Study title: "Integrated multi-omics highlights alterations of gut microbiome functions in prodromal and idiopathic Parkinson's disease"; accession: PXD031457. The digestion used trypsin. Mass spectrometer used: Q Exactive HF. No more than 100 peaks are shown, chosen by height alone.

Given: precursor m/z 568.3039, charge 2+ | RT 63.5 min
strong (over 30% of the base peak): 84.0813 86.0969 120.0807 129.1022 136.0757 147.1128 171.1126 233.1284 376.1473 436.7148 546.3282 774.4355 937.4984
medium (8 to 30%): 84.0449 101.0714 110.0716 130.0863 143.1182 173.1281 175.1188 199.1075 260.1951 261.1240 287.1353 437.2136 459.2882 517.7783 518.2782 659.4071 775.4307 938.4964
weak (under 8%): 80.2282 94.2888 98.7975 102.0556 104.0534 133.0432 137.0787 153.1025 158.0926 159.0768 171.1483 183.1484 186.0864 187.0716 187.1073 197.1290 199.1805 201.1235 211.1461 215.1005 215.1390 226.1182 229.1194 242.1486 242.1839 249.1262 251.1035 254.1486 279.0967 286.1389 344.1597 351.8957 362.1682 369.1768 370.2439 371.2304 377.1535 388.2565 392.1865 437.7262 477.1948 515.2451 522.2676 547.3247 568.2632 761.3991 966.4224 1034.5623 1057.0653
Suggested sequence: TPYDLSAQLK - 0.99
Calculated mass: 1134.5921 Da; Error: +1.0 ppm; Share of listed intensity explained: 75%; Bonds covered: 9 of 9; Observed mass: 1134.593 Da; Residues the ladder does not order: none
Explained peaks: immonium L/I at 86.0969, immonium Y at 136.0757, a2 at 171.1126, y7 at 774.4355, y1-H2O at 129.1022, internal PY-CO at 233.1284, immonium K-NH3 at 84.0813, y8 at 937.4984, y1 at 147.1128, y5 at 546.3282, internal PYD at 376.1473, b2 at 199.1075, y9^2 at 517.7783, y6 at 659.4071, y2 at 260.1951, immonium Q-NH3 at 84.0449, internal SAQ at 287.1353, y8 iso1 at 938.4964, y1-NH3 at 130.0863, immonium Q at 101.0714, y9^2 iso1 at 518.2782, internal LS-CO at 173.1281, internal PY at 261.1240, y4 at 459.2882, internal YD at 279.0967, y3-NH3 at 371.2304, internal SA at 159.0768, internal LS at 201.1235, y3 at 388.2565, internal QL at 242.1486, internal DL at 229.1194, b3-H2O at 344.1597, b4 at 477.1948, b3 at 362.1682, y3-H2O at 370.2439, y9 at 1034.5623, y2-H2O at 242.1839, internal PYD iso1 at 377.1535, internal YD-CO at 251.1035, immonium Y iso1 at 137.0787